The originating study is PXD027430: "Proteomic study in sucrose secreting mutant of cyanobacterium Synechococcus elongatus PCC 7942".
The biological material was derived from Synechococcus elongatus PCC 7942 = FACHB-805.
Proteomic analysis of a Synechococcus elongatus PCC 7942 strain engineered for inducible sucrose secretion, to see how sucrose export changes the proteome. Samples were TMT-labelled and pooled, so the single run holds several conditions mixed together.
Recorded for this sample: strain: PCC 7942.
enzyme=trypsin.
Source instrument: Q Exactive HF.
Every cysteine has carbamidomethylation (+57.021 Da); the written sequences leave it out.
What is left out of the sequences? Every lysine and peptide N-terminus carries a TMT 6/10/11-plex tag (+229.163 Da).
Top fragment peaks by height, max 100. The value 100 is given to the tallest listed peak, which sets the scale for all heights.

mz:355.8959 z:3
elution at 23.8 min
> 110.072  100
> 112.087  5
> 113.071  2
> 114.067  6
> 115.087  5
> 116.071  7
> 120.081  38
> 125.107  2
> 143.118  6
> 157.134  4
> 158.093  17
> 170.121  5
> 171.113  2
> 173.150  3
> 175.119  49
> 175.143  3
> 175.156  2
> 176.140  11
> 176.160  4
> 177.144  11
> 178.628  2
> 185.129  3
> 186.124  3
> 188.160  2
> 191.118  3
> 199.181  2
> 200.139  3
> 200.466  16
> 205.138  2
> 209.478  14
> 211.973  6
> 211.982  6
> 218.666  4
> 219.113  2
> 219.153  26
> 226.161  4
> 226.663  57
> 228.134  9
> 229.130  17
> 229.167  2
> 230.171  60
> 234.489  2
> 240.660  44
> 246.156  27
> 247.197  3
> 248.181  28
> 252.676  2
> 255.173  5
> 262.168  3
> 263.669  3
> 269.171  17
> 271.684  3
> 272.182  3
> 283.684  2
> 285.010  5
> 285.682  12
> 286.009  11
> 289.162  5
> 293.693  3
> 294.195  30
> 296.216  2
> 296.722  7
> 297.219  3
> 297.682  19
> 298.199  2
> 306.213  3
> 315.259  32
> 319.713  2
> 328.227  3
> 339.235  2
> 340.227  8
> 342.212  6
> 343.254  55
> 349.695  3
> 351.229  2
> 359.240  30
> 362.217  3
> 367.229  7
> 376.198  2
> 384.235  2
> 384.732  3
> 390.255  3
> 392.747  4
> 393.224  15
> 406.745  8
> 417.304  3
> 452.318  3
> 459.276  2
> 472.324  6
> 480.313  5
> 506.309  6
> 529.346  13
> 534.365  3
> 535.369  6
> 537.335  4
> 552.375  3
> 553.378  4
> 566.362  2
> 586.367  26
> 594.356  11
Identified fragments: 175.12 is y1 +R, 246.16 is y2 +A, 359.24 is y3 +L, 472.32 is y4 +I, 529.35 is y5 +G, 586.37 is y6 +G, 362.22 is y7++ +H, 343.25 is b1 +I, 480.31 is b2 +H, 240.66 is b2++, 537.34 is b3 +G, 269.17 is b3++, 594.36 is b4 +G, 297.68 is b4++, 158.09 is y1-NH3, 229.13 is y2-NH3, 342.21 is y3-NH3, 315.26 is a1, 452.32 is a2, 566.36 is a4, 143.12 is internal GI-CO, 157.13 is internal LA-CO, 171.11 is internal GI, 185.13 is internal LA, 228.13 is internal GGI, 110.07 is imm(H), 112.09 is imm(R-NH3), 230.17 is whole tag
Ranking:
1. IHGGILAR 0.99
Neutral mass: 1064.666 Da